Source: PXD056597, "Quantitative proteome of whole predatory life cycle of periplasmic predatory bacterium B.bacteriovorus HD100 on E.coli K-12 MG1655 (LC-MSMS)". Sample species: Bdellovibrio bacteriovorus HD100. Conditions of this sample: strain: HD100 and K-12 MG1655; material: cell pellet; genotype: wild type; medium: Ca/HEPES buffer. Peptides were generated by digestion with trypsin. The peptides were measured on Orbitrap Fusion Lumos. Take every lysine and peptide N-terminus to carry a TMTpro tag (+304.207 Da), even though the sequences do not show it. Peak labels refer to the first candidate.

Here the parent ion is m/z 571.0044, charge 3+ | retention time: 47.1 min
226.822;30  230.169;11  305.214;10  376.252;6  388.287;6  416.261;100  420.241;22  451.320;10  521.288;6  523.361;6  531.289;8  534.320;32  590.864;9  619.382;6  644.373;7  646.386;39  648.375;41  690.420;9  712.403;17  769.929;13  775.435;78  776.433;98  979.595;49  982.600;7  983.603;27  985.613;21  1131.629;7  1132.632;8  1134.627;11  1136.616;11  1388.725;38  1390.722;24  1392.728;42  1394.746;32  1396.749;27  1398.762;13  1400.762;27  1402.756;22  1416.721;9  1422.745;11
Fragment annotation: 305.214 = cleaved tag, 416.261 = y3+, 420.241 = b1+, 521.288 = b2+, 531.289 = y4+, 534.320 = b4++, 590.864 = b5++, 644.373 = y5+, 646.386 = y8++, 648.375 = b6++, 712.403 = b7++
Potential peptides:
#1 DTNKIDQIR, 99%
Monoisotopic mass: 1709.9921 Da
Explained intensity: 31%
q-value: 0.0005
Measured neutral mass: 1709.991 Da
Residues whose order the peaks leave open: N3-K4, I8-R9